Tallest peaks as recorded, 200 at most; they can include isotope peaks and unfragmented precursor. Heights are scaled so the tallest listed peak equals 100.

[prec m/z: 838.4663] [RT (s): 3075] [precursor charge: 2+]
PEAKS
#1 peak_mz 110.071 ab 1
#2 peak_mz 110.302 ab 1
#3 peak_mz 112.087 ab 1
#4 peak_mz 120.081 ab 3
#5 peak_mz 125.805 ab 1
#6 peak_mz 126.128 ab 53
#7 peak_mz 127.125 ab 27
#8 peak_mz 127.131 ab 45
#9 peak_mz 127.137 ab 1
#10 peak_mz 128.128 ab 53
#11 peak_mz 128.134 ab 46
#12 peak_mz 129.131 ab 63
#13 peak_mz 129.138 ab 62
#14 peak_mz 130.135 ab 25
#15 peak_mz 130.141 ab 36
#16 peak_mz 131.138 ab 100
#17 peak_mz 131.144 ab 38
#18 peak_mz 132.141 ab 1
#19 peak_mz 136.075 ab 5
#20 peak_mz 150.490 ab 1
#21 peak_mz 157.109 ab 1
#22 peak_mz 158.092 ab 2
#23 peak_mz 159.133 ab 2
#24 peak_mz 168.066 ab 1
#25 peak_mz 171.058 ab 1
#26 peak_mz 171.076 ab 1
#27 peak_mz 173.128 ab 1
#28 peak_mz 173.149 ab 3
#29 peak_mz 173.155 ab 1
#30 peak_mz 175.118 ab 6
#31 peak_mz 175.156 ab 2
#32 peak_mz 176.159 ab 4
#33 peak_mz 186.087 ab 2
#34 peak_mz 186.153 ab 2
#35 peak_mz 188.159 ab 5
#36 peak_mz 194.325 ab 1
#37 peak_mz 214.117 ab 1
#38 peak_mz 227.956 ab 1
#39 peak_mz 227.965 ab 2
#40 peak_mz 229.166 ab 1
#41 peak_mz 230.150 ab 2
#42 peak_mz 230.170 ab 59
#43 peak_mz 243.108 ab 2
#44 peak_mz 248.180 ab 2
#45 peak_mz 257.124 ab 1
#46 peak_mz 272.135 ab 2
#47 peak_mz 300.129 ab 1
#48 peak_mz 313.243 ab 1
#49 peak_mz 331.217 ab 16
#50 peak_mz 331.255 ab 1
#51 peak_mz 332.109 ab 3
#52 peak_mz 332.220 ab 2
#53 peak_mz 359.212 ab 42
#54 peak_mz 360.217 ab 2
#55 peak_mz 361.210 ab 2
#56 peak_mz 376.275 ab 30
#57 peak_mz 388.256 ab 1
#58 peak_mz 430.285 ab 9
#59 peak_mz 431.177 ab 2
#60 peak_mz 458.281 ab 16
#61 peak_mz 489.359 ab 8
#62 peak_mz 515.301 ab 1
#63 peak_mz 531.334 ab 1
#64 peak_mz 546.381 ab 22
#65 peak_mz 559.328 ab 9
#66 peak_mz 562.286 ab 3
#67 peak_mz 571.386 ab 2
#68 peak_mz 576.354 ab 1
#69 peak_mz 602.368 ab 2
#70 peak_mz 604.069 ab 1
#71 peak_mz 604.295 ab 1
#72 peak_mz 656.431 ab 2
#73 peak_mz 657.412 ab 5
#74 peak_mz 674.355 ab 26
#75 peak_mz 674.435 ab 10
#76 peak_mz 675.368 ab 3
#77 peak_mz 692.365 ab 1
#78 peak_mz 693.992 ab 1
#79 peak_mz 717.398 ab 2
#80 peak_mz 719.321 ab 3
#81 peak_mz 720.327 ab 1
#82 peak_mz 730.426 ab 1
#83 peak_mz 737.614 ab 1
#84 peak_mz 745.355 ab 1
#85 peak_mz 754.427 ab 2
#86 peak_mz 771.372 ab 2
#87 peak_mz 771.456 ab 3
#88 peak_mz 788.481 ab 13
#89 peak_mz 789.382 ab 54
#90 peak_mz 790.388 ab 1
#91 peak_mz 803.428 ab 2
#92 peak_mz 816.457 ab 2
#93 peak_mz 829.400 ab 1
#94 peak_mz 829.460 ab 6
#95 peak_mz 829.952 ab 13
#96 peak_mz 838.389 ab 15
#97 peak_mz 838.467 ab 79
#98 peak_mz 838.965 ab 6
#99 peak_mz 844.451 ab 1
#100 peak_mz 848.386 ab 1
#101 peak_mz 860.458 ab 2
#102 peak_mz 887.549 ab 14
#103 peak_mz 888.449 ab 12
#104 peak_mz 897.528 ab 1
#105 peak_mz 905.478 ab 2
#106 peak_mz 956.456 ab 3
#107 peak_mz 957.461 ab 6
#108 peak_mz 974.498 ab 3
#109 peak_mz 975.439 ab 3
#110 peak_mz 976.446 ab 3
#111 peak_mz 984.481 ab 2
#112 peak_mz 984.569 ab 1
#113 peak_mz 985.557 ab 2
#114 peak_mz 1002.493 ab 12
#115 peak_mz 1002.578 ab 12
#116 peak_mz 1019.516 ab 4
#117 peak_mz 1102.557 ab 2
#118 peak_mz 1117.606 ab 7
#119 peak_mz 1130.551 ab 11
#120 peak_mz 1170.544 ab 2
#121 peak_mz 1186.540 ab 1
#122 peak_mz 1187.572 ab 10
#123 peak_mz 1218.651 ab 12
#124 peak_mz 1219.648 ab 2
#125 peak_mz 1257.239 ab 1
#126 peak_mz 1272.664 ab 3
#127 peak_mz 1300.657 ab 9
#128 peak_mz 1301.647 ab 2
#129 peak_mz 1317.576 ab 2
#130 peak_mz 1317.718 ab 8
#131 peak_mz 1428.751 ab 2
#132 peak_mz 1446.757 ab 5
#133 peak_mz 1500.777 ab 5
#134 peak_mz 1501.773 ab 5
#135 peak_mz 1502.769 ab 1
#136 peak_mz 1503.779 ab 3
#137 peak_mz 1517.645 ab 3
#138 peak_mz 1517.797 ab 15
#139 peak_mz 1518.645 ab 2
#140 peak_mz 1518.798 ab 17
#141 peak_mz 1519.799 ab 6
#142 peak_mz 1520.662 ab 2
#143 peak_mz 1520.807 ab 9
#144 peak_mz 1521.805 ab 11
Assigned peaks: [(126.128, "reporter"), (127.125, "reporter"), (127.131, "reporter"), (127.137, "reporter"), (128.128, "reporter"), (128.134, "reporter"), (129.131, "reporter"), (129.138, "reporter"), (130.135, "reporter"), (130.141, "reporter"), (131.138, "reporter"), (131.144, "reporter"), (132.141, "reporter M+1"), (158.092, "internal-QG-CO"), (186.087, "internal-QG"), (214.117, "internal-VN"), (230.170, "whole tag"), (243.108, "internal-NQ"), (300.129, "internal-NQG"), (331.217, "a1"), (332.109, "internal-TDD"), (332.220, "a1 M+1"), (359.212, "b1"), (360.217, "b1 M+1"), (376.275, "y1"), (430.285, "a2"), (431.177, "internal-VTDD"), (458.281, "b2"), (489.359, "y2"), (531.334, "a3"), (546.381, "y3"), (559.328, "b3"), (656.431, "y4-H2O"), (657.412, "y4-NH3"), (674.355, "b4"), (674.435, "y4"), (771.372, "b5-H2O"), (771.456, "y5-NH3"), (788.481, "y5"), (789.382, "b5"), (790.388, "b5 M+1"), (829.460, "p-H2O^2+"), (829.952, "p-NH3^2+"), (838.467, "p^2+"), (838.965, "p^2+ M+1"), (860.458, "a6"), (887.549, "y6"), (888.449, "b6"), (974.498, "a7"), (984.481, "b7-H2O"), (984.569, "y7-H2O"), (985.557, "y7-NH3"), (1002.493, "b7"), (1002.578, "y7"), (1102.557, "a8"), (1117.606, "y8"), (1130.551, "b8"), (1170.544, "b9-NH3"), (1187.572, "b9"), (1218.651, "y9"), (1219.648, "y9 M+1"), (1272.664, "a10"), (1300.657, "b10"), (1317.718, "y10")]
Call: [TMT6plex]-EVTDDVNQGLK[TMT6plex] (confidence 0.99)
Modified residues: a TMT 6/10/11-plex tag on the N-terminus and a TMT 6/10/11-plex tag on K11 | Elemental formula: C66[13C]8H124N16[15N]2O25 | Calculated monoisotopic mass: 1674.9194 Da | Precursor error: -0.8 ppm | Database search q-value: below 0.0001 | Measured neutral mass: 1674.918 Da | Stretches of unproven order: none

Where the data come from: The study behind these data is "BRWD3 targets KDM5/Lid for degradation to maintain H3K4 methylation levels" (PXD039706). Sampled organism(s): Drosophila melanogaster. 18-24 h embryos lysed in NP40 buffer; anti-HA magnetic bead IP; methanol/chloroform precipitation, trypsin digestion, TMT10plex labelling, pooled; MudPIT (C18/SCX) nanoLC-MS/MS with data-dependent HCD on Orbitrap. Digest: trypsin. The fragmentation method was HCD, and the measurements were made on Orbitrap Fusion.